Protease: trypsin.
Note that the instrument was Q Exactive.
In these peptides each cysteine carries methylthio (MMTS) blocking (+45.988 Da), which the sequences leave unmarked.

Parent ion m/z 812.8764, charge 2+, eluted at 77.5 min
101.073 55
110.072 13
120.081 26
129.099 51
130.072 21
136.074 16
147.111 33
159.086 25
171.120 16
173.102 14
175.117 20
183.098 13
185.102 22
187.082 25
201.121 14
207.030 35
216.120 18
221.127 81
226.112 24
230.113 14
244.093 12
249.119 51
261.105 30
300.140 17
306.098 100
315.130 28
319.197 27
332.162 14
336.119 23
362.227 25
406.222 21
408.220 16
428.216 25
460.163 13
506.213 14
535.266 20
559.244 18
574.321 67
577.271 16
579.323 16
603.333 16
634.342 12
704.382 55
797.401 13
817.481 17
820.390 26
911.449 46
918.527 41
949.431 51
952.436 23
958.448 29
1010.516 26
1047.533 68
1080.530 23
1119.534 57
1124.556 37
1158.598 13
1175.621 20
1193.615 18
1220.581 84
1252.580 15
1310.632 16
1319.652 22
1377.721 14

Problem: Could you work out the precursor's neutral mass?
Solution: Multiplying (m/z − 1.00728) by 2 gives a neutral mass of 1623.738 Da.

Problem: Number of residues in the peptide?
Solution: It contains 15 residues.

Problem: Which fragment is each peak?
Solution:
147.111: y1
574.321: y5
820.390: y7
949.431: y8
1119.534: y10
1220.581: y11
1319.652: y12
207.030: b2
306.098: b3
506.213: b5
559.244: b6-H2O
428.216: internal-PDSK

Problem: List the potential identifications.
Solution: GCVVTAVEDMPDSKK
Probability: 0.99
Looks chimeric with: TFTTQETITNAVTAK, charge 2, m/z 813.42; its peaks: y3 319.197, y8 817.481, y9 918.527, y11 1175.621, y13 1377.721